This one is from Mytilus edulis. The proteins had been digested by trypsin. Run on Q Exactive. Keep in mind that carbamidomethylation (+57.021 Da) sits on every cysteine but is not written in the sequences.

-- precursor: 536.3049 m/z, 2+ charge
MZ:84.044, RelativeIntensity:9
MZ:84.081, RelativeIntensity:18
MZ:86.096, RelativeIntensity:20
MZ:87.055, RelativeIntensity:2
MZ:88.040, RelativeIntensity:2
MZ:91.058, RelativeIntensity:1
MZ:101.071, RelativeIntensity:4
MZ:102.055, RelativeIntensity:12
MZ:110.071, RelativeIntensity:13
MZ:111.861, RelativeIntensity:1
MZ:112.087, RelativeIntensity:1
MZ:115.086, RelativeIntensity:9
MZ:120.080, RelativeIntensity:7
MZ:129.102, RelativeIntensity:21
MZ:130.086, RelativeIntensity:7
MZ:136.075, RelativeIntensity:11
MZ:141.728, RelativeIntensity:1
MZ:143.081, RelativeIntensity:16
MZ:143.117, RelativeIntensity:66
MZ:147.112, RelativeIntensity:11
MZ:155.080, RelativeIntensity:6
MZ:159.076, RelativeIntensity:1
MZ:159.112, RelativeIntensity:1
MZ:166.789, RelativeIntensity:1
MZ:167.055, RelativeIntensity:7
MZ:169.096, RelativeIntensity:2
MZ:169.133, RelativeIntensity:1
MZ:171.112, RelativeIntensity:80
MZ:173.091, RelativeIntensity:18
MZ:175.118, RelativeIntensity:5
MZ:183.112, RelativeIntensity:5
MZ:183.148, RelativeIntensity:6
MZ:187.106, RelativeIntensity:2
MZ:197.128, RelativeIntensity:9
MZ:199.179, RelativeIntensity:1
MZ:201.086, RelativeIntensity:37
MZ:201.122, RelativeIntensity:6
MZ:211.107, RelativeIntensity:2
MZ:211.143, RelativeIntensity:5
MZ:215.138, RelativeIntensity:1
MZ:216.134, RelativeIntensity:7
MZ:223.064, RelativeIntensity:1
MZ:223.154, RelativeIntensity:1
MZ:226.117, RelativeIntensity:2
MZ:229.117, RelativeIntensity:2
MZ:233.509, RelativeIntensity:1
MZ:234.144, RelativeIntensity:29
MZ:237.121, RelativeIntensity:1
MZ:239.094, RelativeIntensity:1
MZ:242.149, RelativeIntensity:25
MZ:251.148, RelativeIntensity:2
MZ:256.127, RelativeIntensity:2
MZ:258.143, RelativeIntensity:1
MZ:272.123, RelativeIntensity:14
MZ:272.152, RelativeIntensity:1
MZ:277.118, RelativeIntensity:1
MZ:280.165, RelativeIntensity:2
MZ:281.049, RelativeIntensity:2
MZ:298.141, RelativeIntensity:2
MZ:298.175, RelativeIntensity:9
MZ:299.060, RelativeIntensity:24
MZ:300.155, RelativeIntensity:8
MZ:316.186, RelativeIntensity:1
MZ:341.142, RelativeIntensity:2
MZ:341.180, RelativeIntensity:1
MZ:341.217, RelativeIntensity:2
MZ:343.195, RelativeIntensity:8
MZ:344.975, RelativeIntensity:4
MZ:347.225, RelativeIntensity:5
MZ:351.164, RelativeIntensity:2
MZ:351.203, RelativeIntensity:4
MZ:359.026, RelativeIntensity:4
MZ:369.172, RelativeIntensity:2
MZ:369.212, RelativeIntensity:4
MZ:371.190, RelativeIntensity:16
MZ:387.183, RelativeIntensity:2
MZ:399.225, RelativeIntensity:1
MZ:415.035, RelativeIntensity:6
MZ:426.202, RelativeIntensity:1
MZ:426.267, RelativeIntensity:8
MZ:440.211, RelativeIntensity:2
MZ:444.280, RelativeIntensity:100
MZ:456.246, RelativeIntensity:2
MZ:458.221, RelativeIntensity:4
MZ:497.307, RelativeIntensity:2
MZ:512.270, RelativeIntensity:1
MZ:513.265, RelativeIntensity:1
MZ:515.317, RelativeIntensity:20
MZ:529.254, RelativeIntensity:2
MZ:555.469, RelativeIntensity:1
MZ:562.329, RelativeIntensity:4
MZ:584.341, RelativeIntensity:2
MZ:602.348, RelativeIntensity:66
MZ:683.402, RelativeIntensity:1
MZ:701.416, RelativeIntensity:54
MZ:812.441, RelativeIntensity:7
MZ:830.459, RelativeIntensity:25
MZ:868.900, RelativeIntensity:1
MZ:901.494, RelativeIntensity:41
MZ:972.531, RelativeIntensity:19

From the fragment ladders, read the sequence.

The precursor, m/z 536.3049 with charge state 2+, has neutral mass 1070.595 Da.

We read the y series from the C-terminus, starting from water plus a proton (19.018):
y1 147.112: +128.094 = K
y2 234.144: +87.032 = S
y3 347.225: +113.081 = L/I
y4 444.280: +97.055 = P
y5 515.317: +71.037 = A
y6 602.348: +87.031 = S
y7 701.416: +99.068 = V
y8 830.459: +129.043 = E
y9 901.494: +71.035 = A
y10 972.531: +71.037 = A
From the final y ion to the full peptide (MH+): 99.07 = V

The b ladder begins at 1.007 (a proton) and is read from the N-terminus:
b2 171.112: +170.105 = a gap that fits A + V, or G + L/I (order open)
b3 242.149: +71.037 = A
b4 371.190: +129.041 = E

This spectrum was matched to VAAEVSAPLSK, which has a computed mass of 1070.597 Da. Telling L from I takes more than these masses.

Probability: 99%
Marked peaks: 147.11 y1; 234.14 y2; 347.23 y3; 444.28 y4; 515.32 y5; 602.35 y6; 701.42 y7; 830.46 y8; 901.49 y9; 972.53 y10; 171.11 b2; 242.15 b3; 371.19 b4; 129.10 y1-H2O; 130.09 y1-NH3; 216.13 y2-H2O; 426.27 y4-H2O; 497.31 y5-H2O; 584.34 y6-H2O; 683.40 y7-H2O; 812.44 y8-H2O; 143.12 a2; 343.20 a4; 115.09 AA-CO internal; 143.08 AA internal; 159.08 SA internal; 159.11 VS-CO internal; 169.10 AP internal; 173.09 AE-CO internal; 183.11 LS-H2O internal; 183.15 PL-CO internal; 187.11 VS internal; 201.09 AE internal; 201.12 LS internal; 211.11 EV-H2O internal; 211.14 PL internal; 229.12 EV internal; 256.13 SAP internal; 258.14 VSA internal; 272.12 AAE internal; 280.17 PLS-H2O internal; 298.18 PLS internal; 300.16 AEV internal; 369.21 SAPL internal; 387.18 AEVS internal; 84.04 imm(E-H2O); 84.08 imm(K-NH3); 86.10 imm(L/I); 102.06 imm(E)